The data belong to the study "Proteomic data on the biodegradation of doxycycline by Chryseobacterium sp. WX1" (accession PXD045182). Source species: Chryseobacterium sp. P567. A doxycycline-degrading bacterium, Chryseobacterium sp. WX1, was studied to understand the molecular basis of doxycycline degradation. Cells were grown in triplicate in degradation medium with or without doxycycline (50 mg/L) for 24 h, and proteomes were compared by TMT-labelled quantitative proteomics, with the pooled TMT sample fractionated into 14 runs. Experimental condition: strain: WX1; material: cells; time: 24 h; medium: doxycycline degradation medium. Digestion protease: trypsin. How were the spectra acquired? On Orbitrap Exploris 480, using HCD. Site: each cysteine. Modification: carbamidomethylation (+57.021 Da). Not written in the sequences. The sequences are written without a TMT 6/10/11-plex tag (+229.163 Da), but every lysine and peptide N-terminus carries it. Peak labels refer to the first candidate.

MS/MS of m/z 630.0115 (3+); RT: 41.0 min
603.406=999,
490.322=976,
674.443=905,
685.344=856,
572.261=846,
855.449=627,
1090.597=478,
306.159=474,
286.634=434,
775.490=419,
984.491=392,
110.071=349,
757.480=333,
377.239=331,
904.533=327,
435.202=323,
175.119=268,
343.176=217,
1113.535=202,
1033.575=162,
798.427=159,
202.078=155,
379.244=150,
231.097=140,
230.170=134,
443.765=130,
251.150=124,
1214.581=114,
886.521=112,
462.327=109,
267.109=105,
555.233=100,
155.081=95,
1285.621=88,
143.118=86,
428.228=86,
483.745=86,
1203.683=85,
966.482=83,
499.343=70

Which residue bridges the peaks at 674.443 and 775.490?
Peak-to-peak difference 101.047; matches threonine (T), residue mass 101.048.

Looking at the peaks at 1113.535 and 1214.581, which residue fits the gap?
They sit 101.046 apart, and that matches threonine (T) (residue mass 101.048).

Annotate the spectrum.
y1 +R 175.119, y2 +M 306.159, y3 +E 435.202, y4 +H 572.261, y4^2 286.634, y5 +L 685.344, y5^2 343.176, y6 +I 798.427, y7 +G 855.449, y7^2 428.228, y8 +E 984.491, y9 +E 1113.535, y10 +T 1214.581, y11 +A 1285.621, b1 +F 377.239, b2 +I 490.322, b3 +I 603.406, b4 +A 674.443, b5 +T 775.490, b6 +E 904.533, b7 +E 1033.575, b8 +G 1090.597, b9 +I 1203.683, y4-NH3 555.233, y8-H2O 966.482, y8-H2O^2 483.745, b5-H2O 757.480, b6-H2O 886.521, a2 462.327, int TE 231.097, int LH 251.150, int HE 267.109, imm(H) 110.071, intact tag 230.170

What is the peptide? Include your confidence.
1) FIIATEEGILHEMR (confidence 99%)